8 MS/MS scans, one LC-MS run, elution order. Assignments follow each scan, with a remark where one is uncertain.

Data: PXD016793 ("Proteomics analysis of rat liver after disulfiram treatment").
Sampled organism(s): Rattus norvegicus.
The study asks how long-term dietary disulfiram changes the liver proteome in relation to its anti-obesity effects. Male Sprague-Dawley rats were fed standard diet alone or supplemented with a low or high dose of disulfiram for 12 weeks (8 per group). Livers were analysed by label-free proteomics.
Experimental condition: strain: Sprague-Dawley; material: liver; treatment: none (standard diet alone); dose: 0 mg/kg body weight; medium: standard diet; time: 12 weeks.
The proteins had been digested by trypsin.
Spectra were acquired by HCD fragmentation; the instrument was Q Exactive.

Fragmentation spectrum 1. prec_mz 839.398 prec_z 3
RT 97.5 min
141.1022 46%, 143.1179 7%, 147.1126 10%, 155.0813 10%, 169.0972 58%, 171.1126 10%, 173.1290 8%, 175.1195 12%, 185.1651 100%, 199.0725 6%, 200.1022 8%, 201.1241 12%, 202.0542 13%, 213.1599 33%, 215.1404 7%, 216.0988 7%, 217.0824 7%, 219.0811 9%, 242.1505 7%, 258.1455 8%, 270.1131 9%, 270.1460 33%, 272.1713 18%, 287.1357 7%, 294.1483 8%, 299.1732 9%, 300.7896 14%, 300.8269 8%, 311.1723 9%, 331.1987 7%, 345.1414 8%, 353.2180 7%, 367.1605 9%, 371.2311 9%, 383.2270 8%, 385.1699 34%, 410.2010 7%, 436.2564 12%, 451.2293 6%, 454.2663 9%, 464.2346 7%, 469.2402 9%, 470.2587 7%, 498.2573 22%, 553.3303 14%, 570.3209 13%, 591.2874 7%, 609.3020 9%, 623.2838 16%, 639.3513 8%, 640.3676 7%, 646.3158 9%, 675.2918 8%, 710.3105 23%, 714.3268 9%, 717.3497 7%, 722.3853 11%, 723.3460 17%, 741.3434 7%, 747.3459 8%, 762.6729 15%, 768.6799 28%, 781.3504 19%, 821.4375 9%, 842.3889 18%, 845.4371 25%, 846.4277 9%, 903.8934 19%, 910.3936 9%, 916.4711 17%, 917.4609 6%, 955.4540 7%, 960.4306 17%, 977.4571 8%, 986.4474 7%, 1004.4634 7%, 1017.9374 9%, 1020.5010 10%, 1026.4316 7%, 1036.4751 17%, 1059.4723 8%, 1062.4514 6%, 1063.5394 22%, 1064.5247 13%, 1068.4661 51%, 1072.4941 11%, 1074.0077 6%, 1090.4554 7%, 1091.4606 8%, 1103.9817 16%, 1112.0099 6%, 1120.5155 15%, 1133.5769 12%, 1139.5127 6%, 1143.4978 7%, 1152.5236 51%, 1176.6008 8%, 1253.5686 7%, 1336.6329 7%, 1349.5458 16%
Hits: unknown

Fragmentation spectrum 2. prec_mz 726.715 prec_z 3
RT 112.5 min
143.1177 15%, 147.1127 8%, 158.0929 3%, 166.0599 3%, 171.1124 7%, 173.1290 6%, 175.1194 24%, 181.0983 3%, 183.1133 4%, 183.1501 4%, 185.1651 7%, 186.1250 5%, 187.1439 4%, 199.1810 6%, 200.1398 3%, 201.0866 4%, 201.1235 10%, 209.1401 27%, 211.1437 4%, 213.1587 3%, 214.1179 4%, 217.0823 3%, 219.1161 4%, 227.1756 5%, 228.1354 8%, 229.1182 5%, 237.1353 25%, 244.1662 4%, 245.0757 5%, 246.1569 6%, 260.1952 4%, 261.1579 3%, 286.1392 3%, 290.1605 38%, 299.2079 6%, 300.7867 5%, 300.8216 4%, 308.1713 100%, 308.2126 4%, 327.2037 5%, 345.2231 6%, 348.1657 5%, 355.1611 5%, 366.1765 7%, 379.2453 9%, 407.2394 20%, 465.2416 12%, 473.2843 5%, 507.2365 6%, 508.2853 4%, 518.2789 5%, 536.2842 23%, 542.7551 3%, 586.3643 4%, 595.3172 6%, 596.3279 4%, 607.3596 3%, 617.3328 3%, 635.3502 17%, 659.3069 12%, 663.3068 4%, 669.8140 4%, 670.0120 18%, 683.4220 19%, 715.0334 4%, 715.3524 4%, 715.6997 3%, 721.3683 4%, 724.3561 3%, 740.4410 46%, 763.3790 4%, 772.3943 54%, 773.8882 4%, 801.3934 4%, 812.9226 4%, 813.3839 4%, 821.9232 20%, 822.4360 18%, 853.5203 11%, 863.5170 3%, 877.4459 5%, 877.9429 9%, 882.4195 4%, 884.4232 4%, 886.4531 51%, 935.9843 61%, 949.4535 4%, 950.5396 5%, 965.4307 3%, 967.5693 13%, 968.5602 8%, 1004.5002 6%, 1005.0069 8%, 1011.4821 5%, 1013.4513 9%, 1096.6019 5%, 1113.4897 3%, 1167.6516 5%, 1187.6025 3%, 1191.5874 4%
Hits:
  GIHVEVPGAEAENLGPLQVAR and a sodium ion in place of a proton (+21.982 Da), position not fixed by the fragments | 90%
Source protein: Electron transfer flavoprotein subunit beta (Etfb, Q68FU3)
Fragment annotation:
143.12: a2
158.09: y1-NH3
171.11: b2
175.12: y1
183.15: internal PL-CO
200.14: internal NL-CO
201.09: internal AE
201.12: internal VE-CO
209.14: internal HV-CO
211.14: internal PL
228.14: internal NL
229.12: internal VE
237.14: internal HV
246.16: y2
290.16: b3-H2O
308.17: b3
345.22: y3
348.17: internal HVE-H2O
366.18: internal HVE
379.25: a4
407.24: b4
465.24: internal HVEV
473.28: y4
508.29: a5
518.28: b5-H2O
536.28: b5
586.36: y5
607.36: a6
617.33: b6-H2O
635.35: b6
663.31: b13^2
670.01: y19^3
683.42: y6
715.35: y14-NH3^2
740.44: y7
763.38: y15-H2O^2
772.39: y15^2
812.92: y16-H2O^2
821.92: y16^2
853.52: y8
877.45: y17-H2O^2
877.94: y17-NH3^2
886.45: y17^2
935.98: y18^2
950.54: y9-NH3
967.57: y9
1004.50: y19^2
1005.01: y19^2 M+1
1011.48: b10
1096.60: y10
1167.65: y11

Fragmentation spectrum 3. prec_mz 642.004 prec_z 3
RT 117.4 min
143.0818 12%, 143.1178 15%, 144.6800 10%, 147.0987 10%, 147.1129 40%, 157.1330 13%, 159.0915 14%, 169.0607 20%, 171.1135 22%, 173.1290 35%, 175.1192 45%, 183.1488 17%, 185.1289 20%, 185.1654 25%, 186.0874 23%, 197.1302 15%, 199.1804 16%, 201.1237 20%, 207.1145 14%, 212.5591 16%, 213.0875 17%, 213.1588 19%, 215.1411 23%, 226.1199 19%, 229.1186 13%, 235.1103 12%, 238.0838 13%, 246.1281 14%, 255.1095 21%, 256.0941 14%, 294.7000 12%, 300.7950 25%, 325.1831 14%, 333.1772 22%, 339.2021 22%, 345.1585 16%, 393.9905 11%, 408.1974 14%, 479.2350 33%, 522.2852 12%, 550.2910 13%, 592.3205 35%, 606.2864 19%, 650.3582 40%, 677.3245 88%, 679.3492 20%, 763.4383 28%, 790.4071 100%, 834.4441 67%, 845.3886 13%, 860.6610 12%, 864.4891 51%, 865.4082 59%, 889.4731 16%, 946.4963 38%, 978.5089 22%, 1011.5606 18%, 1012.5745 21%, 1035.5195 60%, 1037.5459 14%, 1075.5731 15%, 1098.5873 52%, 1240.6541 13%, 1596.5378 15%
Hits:
  VNH[Carbamidomethyl]ALSEGLGVIAC[Carbamidomethyl]IGEK | 60%
  [Carbamidomethyl]-VNHALSEGLGVIAC[Carbamidomethyl]IGEK | 10%
Fragment annotation (first sequence):
143.12: internal GL-CO
147.11: y1
157.13: internal AL-CO
171.11: internal GL
173.13: internal LS-CO
185.13: internal AL
185.17: internal VI-CO
201.12: internal LS
213.16: internal VI
333.18: y3
345.16: internal IAC[Carbamidomethyl]
408.20: b3
479.24: b4
550.29: y11-NH3^2
592.32: b5
606.29: y5
677.32: y6
679.35: b6
790.41: y7
865.41: b8
889.47: y8
946.50: y9
978.51: b9
1035.52: b10
1098.59: y11-H2O

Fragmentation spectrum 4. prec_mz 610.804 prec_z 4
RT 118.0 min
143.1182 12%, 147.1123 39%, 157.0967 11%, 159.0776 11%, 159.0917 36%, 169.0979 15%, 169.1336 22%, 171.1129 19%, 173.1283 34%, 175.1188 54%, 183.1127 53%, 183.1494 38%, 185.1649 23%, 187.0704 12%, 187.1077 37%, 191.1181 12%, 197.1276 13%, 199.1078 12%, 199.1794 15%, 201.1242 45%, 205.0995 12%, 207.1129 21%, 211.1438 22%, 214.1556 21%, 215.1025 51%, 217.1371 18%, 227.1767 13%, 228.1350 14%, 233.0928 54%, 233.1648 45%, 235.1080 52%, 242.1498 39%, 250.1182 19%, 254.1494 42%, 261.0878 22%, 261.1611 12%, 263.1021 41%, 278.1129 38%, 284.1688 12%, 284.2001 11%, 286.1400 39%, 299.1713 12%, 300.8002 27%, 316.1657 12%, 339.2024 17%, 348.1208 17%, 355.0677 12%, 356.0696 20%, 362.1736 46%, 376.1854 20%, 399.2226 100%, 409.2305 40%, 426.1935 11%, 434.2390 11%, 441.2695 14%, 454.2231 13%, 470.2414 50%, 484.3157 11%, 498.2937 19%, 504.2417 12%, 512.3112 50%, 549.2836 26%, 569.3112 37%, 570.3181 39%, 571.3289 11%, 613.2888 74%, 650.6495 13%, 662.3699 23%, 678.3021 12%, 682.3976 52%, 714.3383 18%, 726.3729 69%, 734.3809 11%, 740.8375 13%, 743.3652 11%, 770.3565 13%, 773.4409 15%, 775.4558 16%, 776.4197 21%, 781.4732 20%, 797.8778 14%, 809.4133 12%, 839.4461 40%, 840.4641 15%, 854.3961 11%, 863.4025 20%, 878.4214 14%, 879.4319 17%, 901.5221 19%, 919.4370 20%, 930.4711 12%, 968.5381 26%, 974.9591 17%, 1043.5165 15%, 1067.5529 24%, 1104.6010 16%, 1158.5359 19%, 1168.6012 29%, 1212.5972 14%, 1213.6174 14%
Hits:
  VDFLQLMLNAHN[Deamidated]NSKDEVSHK | 70%
  VDFLQLMLNAHNN[Deamidated]SKDEVSHK | 10%
Fragment annotation (first sequence):
147.11: y1
187.11: a2
215.10: b2
284.17: y2
362.17: b3
613.29: y16^3
714.34: y6
740.84: y13^2
854.40: y15-NH3^2
919.44: y16^2
974.96: y17-NH3^2
1043.52: y9
1158.54: y10

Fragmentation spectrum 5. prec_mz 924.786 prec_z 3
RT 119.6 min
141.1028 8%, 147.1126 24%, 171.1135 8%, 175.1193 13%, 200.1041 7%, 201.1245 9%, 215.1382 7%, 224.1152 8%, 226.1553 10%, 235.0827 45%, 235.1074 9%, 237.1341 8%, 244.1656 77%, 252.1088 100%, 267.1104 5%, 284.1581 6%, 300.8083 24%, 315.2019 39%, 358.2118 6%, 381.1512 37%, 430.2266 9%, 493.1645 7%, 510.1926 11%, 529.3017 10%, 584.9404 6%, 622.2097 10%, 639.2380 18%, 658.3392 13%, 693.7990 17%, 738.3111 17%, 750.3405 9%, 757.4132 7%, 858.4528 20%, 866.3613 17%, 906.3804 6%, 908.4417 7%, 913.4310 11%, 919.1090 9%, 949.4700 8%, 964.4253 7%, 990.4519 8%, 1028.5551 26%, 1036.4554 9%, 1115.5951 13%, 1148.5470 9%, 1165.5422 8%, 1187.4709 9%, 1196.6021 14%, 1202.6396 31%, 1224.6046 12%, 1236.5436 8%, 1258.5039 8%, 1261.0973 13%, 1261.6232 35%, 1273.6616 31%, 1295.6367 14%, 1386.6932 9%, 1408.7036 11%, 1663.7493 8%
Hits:
  NHEEEVQGLEAQIASSGLTVEVDAPK plus a sodium ion in place of a proton (+21.982 Da), site not determined | 90%
Source protein: Keratin, type I cytoskeletal 18 (Krt18, Q5BJY9)
Fragment annotation:
147.11: y1
171.11: internal GL
200.10: internal AQ
201.12: internal TV
215.14: internal LT
224.12: a2
226.16: y2-H2O
235.08: b2-NH3
244.17: y2
252.11: b2
267.11: internal HE
315.20: y3
381.15: b3
430.23: y4
493.16: b4-NH3
510.19: b4
529.30: y5
622.21: b5-NH3
639.24: b5
658.34: y6
693.80: b12^2
738.31: b6
750.34: b13^2
757.41: y7
858.45: y8
866.36: b7
919.11: p-NH3^3
1028.56: y10
1036.46: b9
1115.60: y11
1196.60: y23^2
1202.64: y12
1261.10: y24^2
1273.66: y13

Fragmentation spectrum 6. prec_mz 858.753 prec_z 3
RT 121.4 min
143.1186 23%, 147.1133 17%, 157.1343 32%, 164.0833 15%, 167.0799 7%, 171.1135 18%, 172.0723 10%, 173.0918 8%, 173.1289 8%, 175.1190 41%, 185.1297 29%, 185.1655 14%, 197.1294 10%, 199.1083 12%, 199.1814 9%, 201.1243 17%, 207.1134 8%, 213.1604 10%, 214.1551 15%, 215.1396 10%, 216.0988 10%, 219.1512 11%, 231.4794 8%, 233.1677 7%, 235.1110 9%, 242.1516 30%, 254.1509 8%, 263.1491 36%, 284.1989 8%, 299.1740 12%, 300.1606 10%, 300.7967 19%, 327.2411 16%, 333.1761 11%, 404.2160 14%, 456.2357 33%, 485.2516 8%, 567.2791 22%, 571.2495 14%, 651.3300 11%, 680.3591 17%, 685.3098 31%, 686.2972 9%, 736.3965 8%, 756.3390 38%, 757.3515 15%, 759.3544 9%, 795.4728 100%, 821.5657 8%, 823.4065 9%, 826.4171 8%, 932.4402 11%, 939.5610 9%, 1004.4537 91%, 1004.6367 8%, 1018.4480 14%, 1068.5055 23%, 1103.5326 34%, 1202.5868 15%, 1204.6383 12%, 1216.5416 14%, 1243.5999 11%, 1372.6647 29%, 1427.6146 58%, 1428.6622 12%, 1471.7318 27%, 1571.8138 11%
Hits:
  ALGISPFH[Carbamidomethyl]EYAEVVFTANDSGHR | 50%
  [Carbamidomethyl]-ALGISPFHEYAEVVFTANDSGHR | 5%
Fragment annotation (first sequence):
157.13: a2
175.12: y1
185.13: b2
214.16: a3
242.15: b3
284.20: internal LGI
456.24: y4
571.25: y5
685.31: y6
756.34: y7
1004.45: y9
1018.45: y17^2
1103.53: y10
1202.59: y11
1243.60: b11
1372.66: b12
1471.73: b13

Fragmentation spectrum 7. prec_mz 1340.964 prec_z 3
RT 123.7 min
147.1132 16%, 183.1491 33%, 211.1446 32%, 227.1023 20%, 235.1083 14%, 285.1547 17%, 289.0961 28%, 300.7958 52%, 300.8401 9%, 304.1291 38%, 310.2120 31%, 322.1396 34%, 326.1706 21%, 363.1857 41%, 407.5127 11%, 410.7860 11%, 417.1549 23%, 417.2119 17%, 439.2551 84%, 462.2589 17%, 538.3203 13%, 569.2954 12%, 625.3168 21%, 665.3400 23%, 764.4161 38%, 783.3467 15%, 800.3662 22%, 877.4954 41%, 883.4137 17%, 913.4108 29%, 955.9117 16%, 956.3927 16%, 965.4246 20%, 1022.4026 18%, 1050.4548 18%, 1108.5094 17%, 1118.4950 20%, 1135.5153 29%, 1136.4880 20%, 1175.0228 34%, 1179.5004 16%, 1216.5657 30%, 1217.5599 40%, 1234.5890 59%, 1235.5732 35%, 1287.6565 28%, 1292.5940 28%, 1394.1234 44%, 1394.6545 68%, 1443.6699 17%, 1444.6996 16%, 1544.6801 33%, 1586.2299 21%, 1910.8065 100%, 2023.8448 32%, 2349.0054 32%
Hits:
  YASIC[Carbamidomethyl]QQNGLVPIVEPEVLPD[Dehydrated]GDHDLEHC[Carbamidomethyl]QYVSEK | 40%
  YASIC[Carbamidomethyl]QQNGLVPIVEPEVLPDGD[Dehydrated]HDLEHC[Carbamidomethyl]QYVSEK | 40%
Source protein: Fructose-bisphosphate aldolase B (Aldob, P00884)
Fragment annotation (first sequence):
147.11: y1
183.15: internal PI-CO
211.14: internal PI
227.10: internal EP
235.11: b2
285.15: internal NGL
289.10: internal C[Carbamidomethyl]Q
304.13: b3-H2O
310.21: internal LVP
322.14: b3
326.17: internal VEP
363.19: y3
417.15: internal C[Carbamidomethyl]QQ
417.21: b4-H2O
439.26: internal PIVE
462.26: y4
625.32: y5
913.41: y7
955.91: y16^2
965.42: b8
1050.45: y8
1118.50: b10-NH3
1135.52: b10
1175.02: y20^2
1179.50: y9
1216.57: b11-H2O
1217.56: b11-NH3
1234.59: b11
1292.59: y10
1394.12: y24^2
1443.67: y25^2
1444.70: b13
1544.68: y12
1910.81: y16
2023.84: y17
2349.01: y20

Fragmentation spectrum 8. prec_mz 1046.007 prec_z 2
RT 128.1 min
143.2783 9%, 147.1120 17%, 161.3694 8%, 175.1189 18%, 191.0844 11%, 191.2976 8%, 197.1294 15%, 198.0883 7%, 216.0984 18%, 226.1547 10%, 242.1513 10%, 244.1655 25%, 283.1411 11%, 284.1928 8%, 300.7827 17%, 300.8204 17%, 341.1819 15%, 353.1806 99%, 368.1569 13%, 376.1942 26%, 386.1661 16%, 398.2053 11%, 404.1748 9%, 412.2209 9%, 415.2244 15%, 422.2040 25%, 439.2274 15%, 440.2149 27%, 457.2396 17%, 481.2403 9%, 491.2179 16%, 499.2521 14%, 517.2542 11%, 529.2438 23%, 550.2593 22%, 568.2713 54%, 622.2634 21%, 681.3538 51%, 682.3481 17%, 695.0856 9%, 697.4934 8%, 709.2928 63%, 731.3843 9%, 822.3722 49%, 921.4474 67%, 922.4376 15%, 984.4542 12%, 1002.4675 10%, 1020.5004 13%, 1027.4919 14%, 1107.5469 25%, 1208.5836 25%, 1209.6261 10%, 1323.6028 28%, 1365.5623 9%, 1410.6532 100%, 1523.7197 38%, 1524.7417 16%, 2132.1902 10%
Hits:
  [Glu->pyro-Glu]-ELQSQISDTSVVLSMDNSR | 75%
Fragment annotation:
175.12: y1
197.13: a2
198.09: internal QS-H2O
216.10: internal QS
242.15: internal LQ
353.18: b3
376.19: y3
412.22: a4
422.20: b4-H2O
440.21: b4
457.24: internal LQSQ
491.22: y4
550.26: b5-H2O
568.27: b5
622.26: y5
681.35: b6
709.29: y6
822.37: y7
921.45: y8
984.45: b9
1020.50: y9
1107.55: y10
1208.58: y11
1323.60: y12
1410.65: y13
1523.72: y14